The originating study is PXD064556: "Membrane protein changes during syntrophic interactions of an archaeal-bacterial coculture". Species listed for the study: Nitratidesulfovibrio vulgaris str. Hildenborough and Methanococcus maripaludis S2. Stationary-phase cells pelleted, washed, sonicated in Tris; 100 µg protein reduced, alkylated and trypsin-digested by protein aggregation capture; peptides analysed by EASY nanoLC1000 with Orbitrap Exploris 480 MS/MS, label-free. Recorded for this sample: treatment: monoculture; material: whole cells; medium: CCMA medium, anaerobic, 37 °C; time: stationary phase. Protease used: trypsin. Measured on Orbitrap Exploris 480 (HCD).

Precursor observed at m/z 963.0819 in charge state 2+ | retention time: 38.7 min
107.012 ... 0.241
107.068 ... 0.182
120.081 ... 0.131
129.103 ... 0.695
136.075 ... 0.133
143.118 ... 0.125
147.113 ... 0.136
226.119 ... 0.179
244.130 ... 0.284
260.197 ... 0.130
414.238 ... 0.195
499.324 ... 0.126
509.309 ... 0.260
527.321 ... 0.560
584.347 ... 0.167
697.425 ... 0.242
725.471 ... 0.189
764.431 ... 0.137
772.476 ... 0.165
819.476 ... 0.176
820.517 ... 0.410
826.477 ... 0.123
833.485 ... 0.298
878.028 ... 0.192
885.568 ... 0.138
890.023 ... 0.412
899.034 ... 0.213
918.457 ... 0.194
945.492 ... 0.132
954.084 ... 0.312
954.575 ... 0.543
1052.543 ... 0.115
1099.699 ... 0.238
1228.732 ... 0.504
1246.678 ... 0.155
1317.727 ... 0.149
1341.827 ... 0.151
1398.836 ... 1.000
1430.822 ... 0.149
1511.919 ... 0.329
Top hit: GIDKLGIETIIRENLLK (prob. 0.99)
Chemical formula: C86H153N23O26
Bonds covered: 11 of 16
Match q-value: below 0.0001
Measured neutral mass: 1924.149 Da
Marked peaks:
1398.836,y12
129.103,y1-H2O
527.321,b5
954.575,prec-NH3²⁺
1228.732,y10
890.023,b16²⁺
820.517,y14²⁺
1511.919,y13
954.084,prec-H2O²⁺
833.485,b15²⁺
244.130,internal-DK
509.309,b5-H2O
697.425,b7
1099.699,y9
414.238,b4
878.028,y15²⁺
584.347,b6
772.476,y6
1341.827,y11
885.568,y7
147.113,y1
260.197,y2
499.324,a5
143.118,a2
826.477,b8